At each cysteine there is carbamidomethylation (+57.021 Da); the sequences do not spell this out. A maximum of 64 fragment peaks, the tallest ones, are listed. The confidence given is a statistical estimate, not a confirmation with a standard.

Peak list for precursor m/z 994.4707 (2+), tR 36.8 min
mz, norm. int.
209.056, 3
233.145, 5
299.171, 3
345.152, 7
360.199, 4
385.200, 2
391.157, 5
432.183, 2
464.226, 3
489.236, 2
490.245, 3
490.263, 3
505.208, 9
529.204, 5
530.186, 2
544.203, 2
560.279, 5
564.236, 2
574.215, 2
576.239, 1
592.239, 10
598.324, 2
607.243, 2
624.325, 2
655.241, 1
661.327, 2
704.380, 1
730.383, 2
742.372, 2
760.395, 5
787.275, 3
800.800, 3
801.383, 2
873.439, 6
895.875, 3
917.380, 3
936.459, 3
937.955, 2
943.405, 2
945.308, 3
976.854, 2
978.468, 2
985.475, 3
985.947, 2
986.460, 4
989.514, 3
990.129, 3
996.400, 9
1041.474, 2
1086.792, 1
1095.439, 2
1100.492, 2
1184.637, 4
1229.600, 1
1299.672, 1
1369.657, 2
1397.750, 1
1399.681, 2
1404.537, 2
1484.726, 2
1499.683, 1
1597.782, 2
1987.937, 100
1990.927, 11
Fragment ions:
360.20 → y3 +QGR
489.24 → y4 +E
560.28 → y5 +A
661.33 → y6 +T
760.40 → y7 +V
1184.64 → y11
1299.67 → y12 +D
742.37 → y14++ +SP
1597.78 → y15 +N
391.16 → b3 +NEF
505.21 → b4 +N
592.24 → b5 +S
1499.68 → b14
574.22 → b5-H2O
787.28 → b7-NH3
985.48 → prec-H2O++
985.95 → prec-NH3++
1987.94 → prec
Best candidate: NEFNSPDPVQ[+0.9840]VVTAEQGR
Confidence: 0.95
Mods: deamidation on Q10 | Calculated mass: 1986.9283 Da | Cleavages seen: 10 of 17 | Protein's organism: Caulobacter vibrioides | Observed mass: 1986.927 Da

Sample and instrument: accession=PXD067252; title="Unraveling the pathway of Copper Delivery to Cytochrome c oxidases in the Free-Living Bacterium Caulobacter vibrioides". This sample is of Caulobacter vibrioides NA1000 origin. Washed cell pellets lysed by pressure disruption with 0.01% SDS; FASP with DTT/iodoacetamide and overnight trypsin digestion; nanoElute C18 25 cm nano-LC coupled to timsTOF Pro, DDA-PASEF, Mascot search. Conditions of this sample: strain: NA1000; material: whole cells. Digestion was done with trypsin. MS used: timsTOF Pro.